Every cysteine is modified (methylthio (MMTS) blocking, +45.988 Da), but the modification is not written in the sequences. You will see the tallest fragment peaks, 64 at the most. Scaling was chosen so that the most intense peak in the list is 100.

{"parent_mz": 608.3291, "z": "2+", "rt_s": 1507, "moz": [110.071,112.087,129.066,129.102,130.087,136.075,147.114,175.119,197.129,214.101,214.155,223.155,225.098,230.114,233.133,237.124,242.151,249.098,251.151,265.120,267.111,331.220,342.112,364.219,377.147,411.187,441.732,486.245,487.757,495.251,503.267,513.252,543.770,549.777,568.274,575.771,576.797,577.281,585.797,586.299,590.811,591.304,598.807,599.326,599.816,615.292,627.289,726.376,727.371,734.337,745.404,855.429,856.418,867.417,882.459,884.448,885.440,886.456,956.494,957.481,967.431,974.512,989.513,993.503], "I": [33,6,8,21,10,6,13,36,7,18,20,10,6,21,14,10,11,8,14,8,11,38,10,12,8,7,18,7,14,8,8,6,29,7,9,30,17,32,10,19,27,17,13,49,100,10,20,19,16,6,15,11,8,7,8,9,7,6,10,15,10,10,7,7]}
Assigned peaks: y1 at 175.12; y2 at 331.22; y4 at 503.27; y6 at 745.40; y8 at 974.51; y8^2+ at 487.76; b2 at 242.15; b8 at 885.44; y4-NH3 at 486.25; y5-NH3 at 615.29; y6-H2O at 727.37; y7-H2O at 855.43; y7-NH3 at 856.42; y8-H2O at 956.49; y8-NH3 at 957.48; b8-H2O at 867.42; a2 at 214.16; prec-H2O^2+ at 599.33; prec-NH3^2+ at 599.82; immonium R-NH3 at 112.09
Possible identities:
#1 QITQLEGDRR (prob. 0.98)
Modifications: none; Elemental formula: C49H86N18O18; Share of listed intensity explained: 40%; From protein: Syntaxin-8 (Stx8, Q9Z2Q7); Location: 70-79

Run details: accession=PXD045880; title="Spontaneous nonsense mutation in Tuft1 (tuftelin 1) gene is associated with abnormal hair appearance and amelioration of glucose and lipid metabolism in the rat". Species: Rattus norvegicus. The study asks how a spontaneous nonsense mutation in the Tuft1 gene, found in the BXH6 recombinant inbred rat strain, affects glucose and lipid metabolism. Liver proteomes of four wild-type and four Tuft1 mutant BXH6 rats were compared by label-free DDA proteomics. The sample: strain: BXH6 recombinant inbred; material: liver; genotype: Tuft1 nonsense mutant. The protein sample was treated with trypsin for digestion. The fragmentation method was HCD, and the measurements were made on Orbitrap Exploris 480.